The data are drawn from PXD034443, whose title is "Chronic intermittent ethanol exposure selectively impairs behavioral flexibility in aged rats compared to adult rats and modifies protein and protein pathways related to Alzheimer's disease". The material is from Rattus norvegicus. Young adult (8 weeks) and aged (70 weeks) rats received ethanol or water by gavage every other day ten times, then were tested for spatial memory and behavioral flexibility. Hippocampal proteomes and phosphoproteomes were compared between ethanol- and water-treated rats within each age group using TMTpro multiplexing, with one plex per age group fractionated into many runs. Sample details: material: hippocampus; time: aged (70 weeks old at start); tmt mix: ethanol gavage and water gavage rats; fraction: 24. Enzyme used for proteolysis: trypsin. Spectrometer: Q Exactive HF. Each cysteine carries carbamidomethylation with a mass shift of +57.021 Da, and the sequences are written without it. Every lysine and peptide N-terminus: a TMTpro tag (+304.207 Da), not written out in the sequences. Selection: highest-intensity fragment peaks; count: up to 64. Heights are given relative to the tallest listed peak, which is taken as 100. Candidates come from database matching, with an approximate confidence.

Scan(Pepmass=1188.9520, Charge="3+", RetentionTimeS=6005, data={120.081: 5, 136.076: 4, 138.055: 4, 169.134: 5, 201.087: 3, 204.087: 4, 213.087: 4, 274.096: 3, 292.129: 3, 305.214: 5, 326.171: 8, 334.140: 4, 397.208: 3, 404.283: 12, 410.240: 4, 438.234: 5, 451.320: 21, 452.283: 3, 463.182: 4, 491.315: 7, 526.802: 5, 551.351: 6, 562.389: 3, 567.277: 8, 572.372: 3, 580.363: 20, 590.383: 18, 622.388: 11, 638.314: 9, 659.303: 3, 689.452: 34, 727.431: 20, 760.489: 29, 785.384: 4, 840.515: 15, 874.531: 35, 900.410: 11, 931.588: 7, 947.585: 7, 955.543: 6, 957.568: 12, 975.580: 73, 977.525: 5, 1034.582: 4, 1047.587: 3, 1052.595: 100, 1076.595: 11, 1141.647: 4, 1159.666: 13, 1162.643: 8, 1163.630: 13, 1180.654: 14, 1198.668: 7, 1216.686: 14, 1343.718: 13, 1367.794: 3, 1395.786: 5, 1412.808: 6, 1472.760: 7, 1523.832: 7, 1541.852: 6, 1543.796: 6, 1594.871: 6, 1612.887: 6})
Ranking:
1) VSVVANTPSGPVEAFDFAEYQPDLFEK [almost certain]
Modified residues: only the fixed ones
Molecular formula: C152[13C]14H248N32[15N]4O50
Precursor mass error: +0.6 ppm
Explained intensity: 87%
Cleavages seen: 22 of 26
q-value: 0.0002
Order not shown by the fragments: P8-S9, P11-V12, F15-F17
Interpreted peaks: y1 +K at 451.32 | y2 +E at 580.36 | y3 +F at 727.43 | y4 +L at 840.52 | y5 +D at 955.54 | y6 +P at 1052.60 | y6^2+ at 526.80 | y7 +Q at 1180.65 | y8 +Y at 1343.72 | y9 +E at 1472.76 | y10 +A at 1543.80 | b1 +V at 404.28 | b2 +S at 491.32 | b3 +V at 590.38 | b4 +V at 689.45 | b5 +A at 760.49 | b6 +N at 874.53 | b7 +T at 975.58 | b9 +PS at 1159.67 | b10 +G at 1216.69 | b12 +PV at 1412.81 | b13 +E at 1541.85 | b14 +A at 1612.89 | y6-H2O at 1034.58 | y7-H2O at 1162.64 | y7-NH3 at 1163.63 | b3-H2O at 572.37 | b7-H2O at 957.57 | b9-H2O at 1141.65 | b10-H2O at 1198.67 | b12-NH3 at 1395.79 | b13-H2O at 1523.83 | b14-H2O at 1594.87 | a3 at 562.39 | a7 at 947.59 | internal EA at 201.09 | internal PD at 213.09 | internal YQ at 292.13 | internal PVE at 326.17 | internal AFD at 334.14 | internal PVEA at 397.21 | internal PSGPV at 438.23 | internal EAFD at 463.18 | internal PSGPVE at 567.28 | internal PVEAFD at 659.30 | imm. F at 120.08 | imm. Y at 136.08 | whole tag at 305.21